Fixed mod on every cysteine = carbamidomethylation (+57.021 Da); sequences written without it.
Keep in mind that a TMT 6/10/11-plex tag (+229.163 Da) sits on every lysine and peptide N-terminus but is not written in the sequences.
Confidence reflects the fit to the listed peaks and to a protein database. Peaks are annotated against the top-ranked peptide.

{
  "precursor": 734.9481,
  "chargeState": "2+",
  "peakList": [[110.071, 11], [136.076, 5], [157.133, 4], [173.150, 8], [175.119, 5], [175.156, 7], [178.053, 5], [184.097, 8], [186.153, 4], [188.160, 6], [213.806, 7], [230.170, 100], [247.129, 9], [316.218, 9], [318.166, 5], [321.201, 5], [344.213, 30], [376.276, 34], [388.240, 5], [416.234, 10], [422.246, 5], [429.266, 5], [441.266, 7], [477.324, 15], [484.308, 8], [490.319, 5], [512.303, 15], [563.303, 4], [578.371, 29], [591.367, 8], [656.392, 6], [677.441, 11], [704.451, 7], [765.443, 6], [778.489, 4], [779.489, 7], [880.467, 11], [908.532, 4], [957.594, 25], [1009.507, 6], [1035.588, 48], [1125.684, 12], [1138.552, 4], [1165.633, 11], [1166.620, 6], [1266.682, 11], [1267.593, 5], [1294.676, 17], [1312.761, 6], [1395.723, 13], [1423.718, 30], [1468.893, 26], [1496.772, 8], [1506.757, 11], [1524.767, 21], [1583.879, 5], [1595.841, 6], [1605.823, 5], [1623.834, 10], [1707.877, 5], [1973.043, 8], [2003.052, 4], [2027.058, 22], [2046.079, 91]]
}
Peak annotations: 230.170 = tag ion; 316.218 = a(1); 344.213 = b(1); 376.276 = y(1); 441.266 = b(2); 484.308 = a(3); 490.319 = y(2); 512.303 = b(3); 591.367 = y(3); 704.451 = y(4); 765.443 = b(6); 957.594 = y(7); 1125.684 = y(9); 1468.893 = p
Matches: {"NPAPGVLTNK": "99%"}
Precursor mass error: +0.1 ppm | Share of listed intensity explained: 34% | Bonds covered: 7 of 9 | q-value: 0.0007 | Measured neutral mass: 1467.882 Da

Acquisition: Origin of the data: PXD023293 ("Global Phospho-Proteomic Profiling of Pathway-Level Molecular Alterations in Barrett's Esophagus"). The sample material stems from Homo sapiens. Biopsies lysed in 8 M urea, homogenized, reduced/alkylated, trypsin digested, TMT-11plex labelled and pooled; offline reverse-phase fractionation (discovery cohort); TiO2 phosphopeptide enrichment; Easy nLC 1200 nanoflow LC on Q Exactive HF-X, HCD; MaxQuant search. Conditions of this sample: material: esophageal biopsy; multiplexed: Barrett's esophagus, paired adjacent normal and non-Barrett's control biopsies. Protease for the digest: trypsin. The spectra were recorded on Q Exactive HF-X. Processing: isotope clusters collapsed and converted to charge 1; other peaks left as measured.